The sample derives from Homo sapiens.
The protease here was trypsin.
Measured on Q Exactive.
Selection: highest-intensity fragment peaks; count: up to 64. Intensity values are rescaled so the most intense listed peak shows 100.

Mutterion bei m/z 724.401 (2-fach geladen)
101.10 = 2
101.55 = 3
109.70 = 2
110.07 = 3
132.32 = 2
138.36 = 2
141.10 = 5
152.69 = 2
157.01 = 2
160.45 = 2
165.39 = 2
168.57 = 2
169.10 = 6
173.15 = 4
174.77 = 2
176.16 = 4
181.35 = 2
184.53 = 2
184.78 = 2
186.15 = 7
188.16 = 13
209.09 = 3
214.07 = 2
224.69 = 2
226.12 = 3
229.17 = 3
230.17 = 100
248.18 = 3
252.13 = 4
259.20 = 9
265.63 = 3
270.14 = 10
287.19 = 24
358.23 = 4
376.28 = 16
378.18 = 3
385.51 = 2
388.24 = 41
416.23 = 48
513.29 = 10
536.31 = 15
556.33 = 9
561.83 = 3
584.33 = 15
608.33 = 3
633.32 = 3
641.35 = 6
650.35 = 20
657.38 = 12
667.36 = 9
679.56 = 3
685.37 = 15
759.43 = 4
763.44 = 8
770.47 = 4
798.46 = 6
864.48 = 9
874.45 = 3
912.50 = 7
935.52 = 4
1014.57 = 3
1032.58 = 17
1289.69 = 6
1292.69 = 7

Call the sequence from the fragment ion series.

Precursor m/z = 724.401, charge = 2+, neutral mass = 1446.787 Da.

y ions in order from the C-terminus, measured from water plus a proton (19.018):
y1 376.28: +357.26 = K(+229.16)
y2 536.31: +160.03 = C(+57.02)
y3 650.35: +114.04 = N
y4 763.44: +113.09 = L/I
y5 864.48: +101.04 = T
y6 935.52: +71.04 = A
y7 1032.58: +97.06 = P
Subtracting the last y ion from MH+: 415.21 = tentatively A + D, or E + G, after taking off the terminal +229.16, order unknown

With a proton (1.007) as the starting point, the b ladder from the N-terminus reads:
b1 287.19: +286.18 = G with the terminal +229.16
b2 416.23: +129.04 = E
b3 513.29: +97.06 = P
b4 584.33: +71.04 = A
b5 685.37: +101.04 = T
b6 798.46: +113.09 = L/I
b7 912.50: +114.04 = N
From the end of the b ladder to the whole peptide (MH+, less water): 517.28 = tentatively C(+57.02) + K(+229.16), order unknown

Match = [TMT6plex]-GEPATLNC[Carbamidomethyl]K[TMT6plex], mass (calc.) = 1446.791 Da. Note that the steps do not separate L from I.

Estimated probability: 99%
Labelled peaks: 376.28 y1, 536.31 y2, 650.35 y3, 763.44 y4, 864.48 y5, 935.52 y6, 1032.58 y7, 287.19 b1, 416.23 b2, 513.29 b3, 584.33 b4, 685.37 b5, 798.46 b6, 912.50 b7, 633.32 y3-NH3, 1014.57 y7-H2O, 667.36 b5-H2O, 259.20 a1, 388.24 a2, 556.33 a4, 657.38 a5, 770.47 a6, 141.10 int. PA-CO, 169.10 int. PA, 252.13 int. PAT-H2O, 270.14 int. PAT, 230.17 whole tag